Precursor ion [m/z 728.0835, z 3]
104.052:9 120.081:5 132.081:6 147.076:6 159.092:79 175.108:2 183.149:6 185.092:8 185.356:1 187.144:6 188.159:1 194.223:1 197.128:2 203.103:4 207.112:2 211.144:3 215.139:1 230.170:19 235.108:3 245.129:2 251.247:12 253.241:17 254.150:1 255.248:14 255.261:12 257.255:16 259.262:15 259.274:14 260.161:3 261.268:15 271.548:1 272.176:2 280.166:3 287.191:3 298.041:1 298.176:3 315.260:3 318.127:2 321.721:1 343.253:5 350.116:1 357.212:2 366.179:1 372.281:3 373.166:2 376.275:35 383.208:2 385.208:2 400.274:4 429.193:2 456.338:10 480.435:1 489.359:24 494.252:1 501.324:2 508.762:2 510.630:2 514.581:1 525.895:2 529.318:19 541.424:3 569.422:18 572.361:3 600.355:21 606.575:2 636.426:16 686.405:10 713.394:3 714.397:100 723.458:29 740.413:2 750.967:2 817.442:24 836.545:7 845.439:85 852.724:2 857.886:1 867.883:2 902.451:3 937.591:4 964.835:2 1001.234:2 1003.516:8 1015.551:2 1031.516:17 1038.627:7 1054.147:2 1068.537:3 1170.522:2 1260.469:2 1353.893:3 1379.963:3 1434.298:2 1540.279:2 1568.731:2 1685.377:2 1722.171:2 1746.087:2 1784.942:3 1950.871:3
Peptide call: (+229.16)-GIEANMWLTTLSFIK(+229.16) 0.99
PTMs: a TMT 6/10/11-plex tag on the N-terminus and a TMT 6/10/11-plex tag on K15 | Theoretical neutral mass: 2181.2273 Da | Backbone bonds with an ion: 13 of 14 | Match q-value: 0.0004
Peak identities:
- 376.275: y1
- 489.359: y2
- 636.426: y3
- 723.458: y4
- 836.545: y5
- 937.591: y6
- 287.191: b1
- 400.274: b2
- 529.318: b3
- 600.355: b4
- 714.397: b5
- 845.439: b6
- 1031.516: b7
- 372.281: a2
- 501.324: a3
- 572.361: a4
- 686.405: a5
- 817.442: a6
- 1003.516: a7
- 175.108: int(TT-CO)
- 185.092: int(TT-H2O)
- 187.144: int(LT-CO)
- 197.128: int(LT-H2O)
- 203.103: int(TT)
- 207.112: int(SF-CO)
- 215.139: int(LT)
- 235.108: int(SF)
- 318.127: int(MW)
- 104.052: M immonium
- 120.081: F immonium
- 159.092: W immonium
- 230.170: tag ion

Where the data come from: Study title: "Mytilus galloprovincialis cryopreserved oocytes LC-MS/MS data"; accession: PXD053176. The sample under study is from Mytilus galloprovincialis. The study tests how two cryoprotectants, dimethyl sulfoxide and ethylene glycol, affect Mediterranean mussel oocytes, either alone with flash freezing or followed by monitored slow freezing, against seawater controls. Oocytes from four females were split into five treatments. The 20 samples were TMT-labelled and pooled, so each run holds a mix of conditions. Experimental condition: material: oocytes; multiplexed conditions: seawater control, DMSO 1.5 M, ethylene glycol 1.5 M, each cryoprotectant with flash freezing or monitored slow freezing; fraction: 8. enzyme=trypsin. Instrument: LTQ Orbitrap Elite.